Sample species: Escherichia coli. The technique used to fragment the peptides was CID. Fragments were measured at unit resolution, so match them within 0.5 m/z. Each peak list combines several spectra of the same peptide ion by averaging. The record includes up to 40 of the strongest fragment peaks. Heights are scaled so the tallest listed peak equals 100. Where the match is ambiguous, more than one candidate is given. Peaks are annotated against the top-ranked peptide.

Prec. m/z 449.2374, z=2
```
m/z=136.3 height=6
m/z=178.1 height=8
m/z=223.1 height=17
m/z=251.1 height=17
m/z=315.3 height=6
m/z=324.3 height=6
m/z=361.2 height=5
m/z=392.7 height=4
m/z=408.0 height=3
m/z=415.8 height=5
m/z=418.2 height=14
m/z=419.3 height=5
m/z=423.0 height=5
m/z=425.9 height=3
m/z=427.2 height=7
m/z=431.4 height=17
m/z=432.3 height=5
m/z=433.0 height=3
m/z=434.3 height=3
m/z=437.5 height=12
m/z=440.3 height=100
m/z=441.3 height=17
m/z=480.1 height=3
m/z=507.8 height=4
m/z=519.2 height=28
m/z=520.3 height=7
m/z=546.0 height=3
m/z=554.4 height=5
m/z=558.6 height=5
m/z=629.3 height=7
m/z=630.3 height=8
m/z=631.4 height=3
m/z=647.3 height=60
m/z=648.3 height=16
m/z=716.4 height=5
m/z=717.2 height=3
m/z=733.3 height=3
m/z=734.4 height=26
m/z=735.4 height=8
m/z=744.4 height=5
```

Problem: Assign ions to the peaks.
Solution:
mz,ion
418.2,y4
647.3,y6 +QT
324.3,y6++
734.4,y7 +S
251.1,b2 +YS
480.1,b4 +QT
629.3,y6-H2O
630.3,y6-NH3
716.4,y7-H2O
733.3,b7-H2O
223.1,a2
519.2,y5 or b5-H2O
440.3,precursor-H2O++
419.3,y4 isotope
631.4,y6-NH3 isotope
648.3,y6 isotope
735.4,y7 isotope

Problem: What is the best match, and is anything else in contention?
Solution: YSQTGTLK
Confidence: very high

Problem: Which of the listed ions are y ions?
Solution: y4, y6 and y7.

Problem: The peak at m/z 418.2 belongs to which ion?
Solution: Assignment for m/z 418.2: y4, i.e. the last 4 residues (GTLK), charge 1+.

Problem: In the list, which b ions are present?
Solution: b2 and b4.